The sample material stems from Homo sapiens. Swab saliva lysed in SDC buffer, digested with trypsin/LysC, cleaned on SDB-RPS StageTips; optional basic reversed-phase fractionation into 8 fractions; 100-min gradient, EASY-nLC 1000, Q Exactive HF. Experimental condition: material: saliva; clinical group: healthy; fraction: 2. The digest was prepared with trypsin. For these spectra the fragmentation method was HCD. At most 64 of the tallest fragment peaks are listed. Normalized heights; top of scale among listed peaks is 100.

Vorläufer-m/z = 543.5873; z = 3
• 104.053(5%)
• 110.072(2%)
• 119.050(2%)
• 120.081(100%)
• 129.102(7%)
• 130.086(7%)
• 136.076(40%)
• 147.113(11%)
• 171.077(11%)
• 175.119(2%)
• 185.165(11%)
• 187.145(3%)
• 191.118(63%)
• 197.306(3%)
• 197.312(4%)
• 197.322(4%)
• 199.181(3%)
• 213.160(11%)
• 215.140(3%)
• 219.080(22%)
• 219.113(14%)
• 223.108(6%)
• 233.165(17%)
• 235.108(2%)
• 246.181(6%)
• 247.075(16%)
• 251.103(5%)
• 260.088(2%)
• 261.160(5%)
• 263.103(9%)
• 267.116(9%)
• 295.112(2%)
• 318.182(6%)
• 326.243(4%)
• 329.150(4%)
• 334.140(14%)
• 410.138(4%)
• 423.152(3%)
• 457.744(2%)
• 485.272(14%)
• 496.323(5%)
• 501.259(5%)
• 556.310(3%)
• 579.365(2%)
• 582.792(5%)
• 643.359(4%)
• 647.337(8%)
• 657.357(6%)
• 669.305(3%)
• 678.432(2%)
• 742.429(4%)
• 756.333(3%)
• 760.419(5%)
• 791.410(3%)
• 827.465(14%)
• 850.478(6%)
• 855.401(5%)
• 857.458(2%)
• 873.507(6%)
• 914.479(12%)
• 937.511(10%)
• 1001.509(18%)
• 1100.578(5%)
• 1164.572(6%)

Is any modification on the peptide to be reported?
The answer is yes: oxidation on M10.

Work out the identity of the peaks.
147.113 → y1
246.181 → y2
496.323 → y4
643.359 → y5
742.429 → y6
857.458 → y7
914.479 → y8
457.744 → y8^2
1001.509 → y9
501.259 → y9^2
1164.572 → y10
582.792 → y10^2
219.113 → b2
334.140 → b3
129.102 → y1-H2O
130.086 → y1-NH3
579.365 → y5-CH4SO
678.432 → y6-CH4SO
850.478 → y8-CH4SO
937.511 → y9-CH4SO
1100.578 → y10-CH4SO
191.118 → a2
185.165 → int. LV-CO
213.160 → int. LV
219.080 → int. DM-CO
223.108 → int. YS-CO
235.108 → int. FD-CO
247.075 → int. DM
251.103 → int. YS
260.088 → int. SGD
263.103 → int. FD
267.116 → int. MY-CO
295.112 → int. MY
410.138 → int. DMY
423.152 → int. YSGD
104.053 → imm(M)
110.072 → imm(H)
120.081 → imm(F)
136.076 → imm(Y)

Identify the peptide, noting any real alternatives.
AFDMYSGDVM(ox)HLVK (prob. 99%)

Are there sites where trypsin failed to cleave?
None were missed.